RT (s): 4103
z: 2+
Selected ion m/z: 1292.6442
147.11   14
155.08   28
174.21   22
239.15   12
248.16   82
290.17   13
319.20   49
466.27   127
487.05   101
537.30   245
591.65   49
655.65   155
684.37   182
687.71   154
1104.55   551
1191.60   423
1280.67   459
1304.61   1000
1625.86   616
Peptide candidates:
1. GPIQNLDDHLSNPTVNNAFAFATK | fairly confident, 90%
PTMs: none
Theoretical neutral mass: 2583.2718 Da
Matched intensity: 51%
Bond coverage: 8 of 23
Neutral mass: 2583.274 Da
Marked peaks: 147.11 is y1+, 155.08 is b2+, 248.16 is y2+, 319.20 is y3+, 466.27 is y4+, 537.30 is y5+, 684.37 is y6+, 1280.67 is y12+, 1304.61 is b12+

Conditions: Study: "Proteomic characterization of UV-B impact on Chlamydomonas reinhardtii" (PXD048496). Sample source (organism): Chlamydomonas reinhardtii. Sample details: material: cells, membrane-enriched pellet; treatment: UV-B; time: 16 h; medium: High Salt Medium. The proteins underwent trypsin digestion. The data come from Q Exactive HF.